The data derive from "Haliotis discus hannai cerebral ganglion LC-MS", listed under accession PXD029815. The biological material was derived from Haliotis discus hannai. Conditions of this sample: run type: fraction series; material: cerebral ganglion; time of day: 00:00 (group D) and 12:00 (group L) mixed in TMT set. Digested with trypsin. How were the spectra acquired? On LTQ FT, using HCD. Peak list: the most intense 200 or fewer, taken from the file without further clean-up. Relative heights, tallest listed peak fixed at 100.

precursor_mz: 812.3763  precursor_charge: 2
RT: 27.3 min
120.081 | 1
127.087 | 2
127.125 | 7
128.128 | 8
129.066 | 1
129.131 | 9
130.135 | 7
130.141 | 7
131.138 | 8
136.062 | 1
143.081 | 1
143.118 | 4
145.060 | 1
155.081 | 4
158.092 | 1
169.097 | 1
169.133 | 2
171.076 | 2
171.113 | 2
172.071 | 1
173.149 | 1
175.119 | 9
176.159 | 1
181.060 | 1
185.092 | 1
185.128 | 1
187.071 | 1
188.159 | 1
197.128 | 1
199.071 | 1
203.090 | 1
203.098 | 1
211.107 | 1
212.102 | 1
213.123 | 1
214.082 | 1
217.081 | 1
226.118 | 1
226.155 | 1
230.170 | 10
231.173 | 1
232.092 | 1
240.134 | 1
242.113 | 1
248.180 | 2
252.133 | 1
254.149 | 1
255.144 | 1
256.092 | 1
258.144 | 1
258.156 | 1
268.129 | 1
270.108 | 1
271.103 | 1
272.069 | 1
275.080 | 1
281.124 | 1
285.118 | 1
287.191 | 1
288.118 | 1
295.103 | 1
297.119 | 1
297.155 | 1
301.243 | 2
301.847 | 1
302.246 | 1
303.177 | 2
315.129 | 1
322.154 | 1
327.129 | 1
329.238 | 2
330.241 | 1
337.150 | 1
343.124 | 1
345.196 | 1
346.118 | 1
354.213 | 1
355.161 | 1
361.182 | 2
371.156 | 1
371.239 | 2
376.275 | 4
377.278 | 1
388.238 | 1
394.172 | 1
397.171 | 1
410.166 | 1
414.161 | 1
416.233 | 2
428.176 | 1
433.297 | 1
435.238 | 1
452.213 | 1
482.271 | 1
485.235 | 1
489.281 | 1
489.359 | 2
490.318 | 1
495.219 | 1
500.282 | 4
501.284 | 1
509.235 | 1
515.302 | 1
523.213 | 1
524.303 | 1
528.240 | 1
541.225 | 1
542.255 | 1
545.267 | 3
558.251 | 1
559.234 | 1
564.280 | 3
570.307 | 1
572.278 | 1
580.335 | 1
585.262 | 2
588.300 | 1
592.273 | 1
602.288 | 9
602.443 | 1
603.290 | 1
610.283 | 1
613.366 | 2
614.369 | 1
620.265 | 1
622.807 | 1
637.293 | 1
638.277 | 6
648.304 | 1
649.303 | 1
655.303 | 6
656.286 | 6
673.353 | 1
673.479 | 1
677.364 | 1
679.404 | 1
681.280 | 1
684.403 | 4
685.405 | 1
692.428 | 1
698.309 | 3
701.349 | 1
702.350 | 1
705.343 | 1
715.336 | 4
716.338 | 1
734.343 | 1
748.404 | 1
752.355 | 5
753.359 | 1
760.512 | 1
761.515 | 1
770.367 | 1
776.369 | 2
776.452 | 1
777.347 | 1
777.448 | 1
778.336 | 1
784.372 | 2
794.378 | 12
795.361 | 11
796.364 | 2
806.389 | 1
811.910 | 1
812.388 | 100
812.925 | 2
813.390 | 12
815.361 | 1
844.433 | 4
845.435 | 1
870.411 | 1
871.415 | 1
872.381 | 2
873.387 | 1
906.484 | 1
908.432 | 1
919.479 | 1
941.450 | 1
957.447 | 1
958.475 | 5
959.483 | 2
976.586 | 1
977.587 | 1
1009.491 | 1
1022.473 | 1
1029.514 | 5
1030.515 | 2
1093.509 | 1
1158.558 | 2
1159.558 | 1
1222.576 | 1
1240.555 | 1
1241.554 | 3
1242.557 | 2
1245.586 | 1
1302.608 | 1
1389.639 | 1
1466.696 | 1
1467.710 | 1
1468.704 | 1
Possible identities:
1. GLSGSEANC(+57.02)AIELM(+15.99)R, 99%
PTMs: carbamidomethylation on C9 and oxidation on M14
Monoisotopic mass: 1622.7392 Da
Mass error: -0.7 ppm
Intensity explained: 28%
Bonds covered: 12 of 14
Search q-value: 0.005
Neutral mass: 1622.738 Da
Peaks accounted for: y1 +R = 175.119, y2 +M(+15.99) = 322.154, y3 +L = 435.238, y4 +E = 564.280, y5 +I = 677.364, y6 +A = 748.404, y7 +C(+57.02) = 908.432, y8 +N = 1022.473, y9 +A = 1093.509, y11^2 +SE = 655.303, b2 +GL = 171.113, b3 +S = 258.144, b13 = 1302.608, y1-NH3 = 158.092, y2-CH4SO = 258.156, y3-CH4SO = 371.239, y4-CH4SO = 500.282, y5-CH4SO = 613.366, y6-CH4SO = 684.403, y7-CH4SO = 844.433, y8-CH4SO = 958.475, y9-CH4SO = 1029.514, y10-CH4SO = 1158.558, y11-CH4SO = 1245.586, y13-CH4SO = 1389.639, b3-H2O = 240.134, b4-H2O = 297.155, b8-H2O = 698.309, a2 = 143.118, int. SGS-H2O = 214.082, int. SGS = 232.092, int. SEA-H2O = 270.108, int. SEA = 288.118, int. EAN-H2O = 297.119, int. EAN = 315.129, int. ANC(+57.02) = 346.118, tag reporter = 127.125, tag reporter = 128.128, tag reporter = 129.131, tag reporter = 130.135, tag reporter = 130.141, tag reporter = 131.138, y4-CH4SO M+1 = 501.284, y5-CH4SO M+1 = 614.369, y6-CH4SO M+1 = 685.405, y7-CH4SO M+1 = 845.435, y8-CH4SO M+1 = 959.483, y9-CH4SO M+1 = 1030.515, y10-CH4SO M+1 = 1159.558